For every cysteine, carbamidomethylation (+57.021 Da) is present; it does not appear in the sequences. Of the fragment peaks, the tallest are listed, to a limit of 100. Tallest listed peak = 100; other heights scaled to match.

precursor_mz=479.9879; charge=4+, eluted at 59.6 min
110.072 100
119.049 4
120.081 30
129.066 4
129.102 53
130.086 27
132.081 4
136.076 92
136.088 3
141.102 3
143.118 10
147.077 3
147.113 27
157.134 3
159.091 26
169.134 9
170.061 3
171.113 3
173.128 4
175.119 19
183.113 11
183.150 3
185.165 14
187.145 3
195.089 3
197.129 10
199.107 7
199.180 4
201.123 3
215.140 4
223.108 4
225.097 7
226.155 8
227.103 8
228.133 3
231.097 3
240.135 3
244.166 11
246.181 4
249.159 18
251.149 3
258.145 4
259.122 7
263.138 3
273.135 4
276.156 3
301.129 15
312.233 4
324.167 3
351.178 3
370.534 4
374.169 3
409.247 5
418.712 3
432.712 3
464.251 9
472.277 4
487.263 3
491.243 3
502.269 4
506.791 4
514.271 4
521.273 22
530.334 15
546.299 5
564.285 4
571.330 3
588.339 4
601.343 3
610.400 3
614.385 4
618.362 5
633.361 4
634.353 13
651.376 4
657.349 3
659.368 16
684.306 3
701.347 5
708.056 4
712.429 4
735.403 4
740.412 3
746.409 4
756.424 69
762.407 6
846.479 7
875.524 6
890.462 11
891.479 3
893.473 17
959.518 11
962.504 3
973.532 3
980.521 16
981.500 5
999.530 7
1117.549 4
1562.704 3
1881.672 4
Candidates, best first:
* LYSSWYHSHPELLER	fairly high
PTMs: none
Theoretical neutral mass: 1915.9217 Da
Intensity explained: 45%
Bonds covered: 6 of 14
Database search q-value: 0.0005
Protein match: CAAX prenyl protease (551466, A0A7M7RAH5)
Protein positions: 420-434
Observed mass: 1915.922 Da
Residues whose order the peaks leave open: L1-H7, L12-E14
Peak assignments: 175.119 is y1 | 530.334 is y4 | 659.368 is y5 | 756.424 is y6 | 893.473 is y7 | 980.521 is y8 | 962.504 is y8-18 | 249.159 is a2 | 199.107 is PE-28 internal | 225.097 is HS internal | 227.103 is PE internal | 273.135 is YH-28 internal | 301.129 is YH internal | 110.072 is immonium H | 136.076 is immonium Y | 159.091 is immonium W

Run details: Taxon: Apis mellifera. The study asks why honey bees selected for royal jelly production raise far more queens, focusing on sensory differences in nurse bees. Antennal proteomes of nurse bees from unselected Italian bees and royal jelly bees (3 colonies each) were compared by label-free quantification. Proteolytic enzyme: trypsin. Instrument of acquisition: Q Exactive.